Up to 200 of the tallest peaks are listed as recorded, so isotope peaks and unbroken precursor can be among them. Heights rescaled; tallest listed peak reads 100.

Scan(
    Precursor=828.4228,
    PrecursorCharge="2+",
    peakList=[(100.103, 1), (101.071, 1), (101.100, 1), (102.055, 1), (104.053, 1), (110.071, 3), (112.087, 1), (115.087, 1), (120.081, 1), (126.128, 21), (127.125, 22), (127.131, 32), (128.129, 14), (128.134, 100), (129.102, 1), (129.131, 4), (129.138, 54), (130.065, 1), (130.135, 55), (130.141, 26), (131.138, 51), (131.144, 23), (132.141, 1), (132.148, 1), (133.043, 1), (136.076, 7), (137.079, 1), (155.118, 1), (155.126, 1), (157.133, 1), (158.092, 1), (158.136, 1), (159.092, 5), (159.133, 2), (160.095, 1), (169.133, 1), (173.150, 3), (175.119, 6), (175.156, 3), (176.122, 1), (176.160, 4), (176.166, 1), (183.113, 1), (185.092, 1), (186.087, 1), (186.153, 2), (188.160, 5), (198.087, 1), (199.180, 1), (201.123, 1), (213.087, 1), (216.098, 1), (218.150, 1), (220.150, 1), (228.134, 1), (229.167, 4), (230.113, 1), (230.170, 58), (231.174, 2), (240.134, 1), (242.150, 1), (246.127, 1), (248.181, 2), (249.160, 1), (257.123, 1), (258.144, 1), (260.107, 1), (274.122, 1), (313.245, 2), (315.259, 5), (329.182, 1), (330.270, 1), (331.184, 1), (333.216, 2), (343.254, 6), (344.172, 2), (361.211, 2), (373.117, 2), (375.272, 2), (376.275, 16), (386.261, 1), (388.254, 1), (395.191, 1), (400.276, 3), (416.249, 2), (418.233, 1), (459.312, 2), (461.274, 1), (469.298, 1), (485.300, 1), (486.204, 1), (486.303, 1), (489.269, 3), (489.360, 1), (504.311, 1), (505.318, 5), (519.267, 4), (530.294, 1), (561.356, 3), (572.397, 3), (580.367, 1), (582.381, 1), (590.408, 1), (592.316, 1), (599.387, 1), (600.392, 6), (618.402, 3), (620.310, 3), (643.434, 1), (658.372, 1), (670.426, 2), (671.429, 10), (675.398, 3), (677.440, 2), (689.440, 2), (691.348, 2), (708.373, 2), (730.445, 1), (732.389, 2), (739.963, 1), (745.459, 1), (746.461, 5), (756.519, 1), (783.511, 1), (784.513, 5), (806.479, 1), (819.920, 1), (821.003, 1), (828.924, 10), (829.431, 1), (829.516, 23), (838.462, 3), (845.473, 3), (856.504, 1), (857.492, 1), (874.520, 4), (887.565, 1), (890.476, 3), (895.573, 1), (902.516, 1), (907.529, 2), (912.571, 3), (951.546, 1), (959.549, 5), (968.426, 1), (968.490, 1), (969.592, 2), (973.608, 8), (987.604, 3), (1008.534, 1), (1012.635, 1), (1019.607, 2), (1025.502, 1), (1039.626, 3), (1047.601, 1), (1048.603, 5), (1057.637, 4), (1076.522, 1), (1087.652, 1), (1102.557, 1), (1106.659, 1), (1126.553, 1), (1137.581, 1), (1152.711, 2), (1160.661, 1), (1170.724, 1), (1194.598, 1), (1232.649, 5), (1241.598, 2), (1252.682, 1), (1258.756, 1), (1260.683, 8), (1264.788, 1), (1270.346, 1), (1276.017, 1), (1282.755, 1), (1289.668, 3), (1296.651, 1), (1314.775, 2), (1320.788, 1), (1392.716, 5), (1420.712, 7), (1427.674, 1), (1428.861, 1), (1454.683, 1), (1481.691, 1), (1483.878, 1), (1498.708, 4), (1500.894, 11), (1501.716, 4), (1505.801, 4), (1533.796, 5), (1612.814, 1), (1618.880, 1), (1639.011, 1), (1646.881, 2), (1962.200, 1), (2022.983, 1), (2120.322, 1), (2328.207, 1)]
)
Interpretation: [TMT6plex]-WNTTLYEGTWR
Estimated probability: 0.90
Mods: a TMT 6/10/11-plex tag on the N-terminus; Formula: C74[13C]4H111N18[15N]O21; Theoretical neutral mass: 1654.8306 Da; Matched intensity: 59%; From protein: Calpain-1 catalytic subunit (CAPN1, P07384); Position in protein: 366-376; Organism: Homo sapiens; Measured neutral mass: 1654.831 Da; Residues whose order the peaks leave open: T9-W10
Annotation: 175.119 y1 | 519.267 y4 | 1025.502 y8 | 1126.553 y9 | 416.249 b1 | 530.294 b2 | 732.389 b4 | 845.473 b5 | 1008.534 b6 | 1137.581 b7 | 1194.598 b8 | 158.092 y1-NH3 | 344.172 y2-NH3 | 388.254 a1 | 102.055 imm E | 112.087 imm R-NH3 | 136.076 imm Y | 159.092 imm W | 230.170 whole tag | 126.128 reporter | 127.125 reporter | 127.131 reporter | 128.129 reporter | 128.134 reporter | 129.131 reporter | 129.138 reporter | 130.135 reporter | 130.141 reporter | 131.138 reporter | 131.144 reporter | 132.141 reporter+i | 132.148 reporter+i | 137.079 imm Y+i | 160.095 imm W+i | 176.122 y1+i | 231.174 whole tag+i

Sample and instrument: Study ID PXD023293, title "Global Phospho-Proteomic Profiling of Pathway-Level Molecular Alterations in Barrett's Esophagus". Derived from Homo sapiens. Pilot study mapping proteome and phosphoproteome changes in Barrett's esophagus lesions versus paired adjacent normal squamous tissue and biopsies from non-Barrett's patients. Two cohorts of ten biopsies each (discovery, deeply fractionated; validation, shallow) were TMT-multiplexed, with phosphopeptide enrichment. The peptides come from proteins digested with trypsin. Instrument | Q Exactive HF-X. Note that fragments of known charge are reported as if singly charged.